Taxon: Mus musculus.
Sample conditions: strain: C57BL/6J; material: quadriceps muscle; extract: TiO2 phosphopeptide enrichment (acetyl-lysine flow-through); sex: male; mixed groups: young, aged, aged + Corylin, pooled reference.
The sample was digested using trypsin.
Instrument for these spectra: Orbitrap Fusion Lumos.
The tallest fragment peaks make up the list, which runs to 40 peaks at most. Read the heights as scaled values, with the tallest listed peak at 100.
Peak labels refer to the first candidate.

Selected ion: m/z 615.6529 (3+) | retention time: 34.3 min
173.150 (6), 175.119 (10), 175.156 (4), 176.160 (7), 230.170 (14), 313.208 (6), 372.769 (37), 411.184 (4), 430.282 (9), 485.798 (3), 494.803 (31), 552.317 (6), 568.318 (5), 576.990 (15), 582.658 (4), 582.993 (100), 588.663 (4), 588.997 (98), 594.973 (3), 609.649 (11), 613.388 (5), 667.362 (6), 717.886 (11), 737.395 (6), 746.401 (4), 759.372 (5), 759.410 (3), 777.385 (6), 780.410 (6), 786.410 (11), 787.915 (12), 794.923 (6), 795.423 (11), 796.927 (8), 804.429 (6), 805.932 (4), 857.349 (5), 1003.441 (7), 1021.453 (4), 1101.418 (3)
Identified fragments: 175.119 y1, 230.170 cleaved tag, 372.769 y4 2+, 411.184 b1, 430.282 y5 2+, 485.798 y6-H2O 2+, 494.803 y6 2+, 552.317 y7 2+, 582.993 precursor-H3PO4 3+, 609.649 precursor-H2O 3+, 667.362 y9 2+, 717.886 y10 2+, 737.395 b9-H3PO4 2+, 759.372 b5-H3PO4, 777.385 b9-H2O 2+, 857.349 b5, 1003.441 b7-H3PO4, 1101.418 b7
Proposed sequence: (+229.16)-T(+79.97)TTEDEDLK(+229.16)VR
Probability: 0.98
Runners-up: none close
Mods: a TMT 6/10/11-plex tag on the N-terminus, phosphorylation on T1 and a TMT 6/10/11-plex tag on K9
Theoretical neutral mass: 1843.9334 Da
Precursor error: +1.9 ppm
Intensity explained: 54%
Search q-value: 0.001
Species: Mus musculus
Precursor neutral mass: 1843.937 Da
Residues whose order the peaks leave open: T3-E4, L8-V10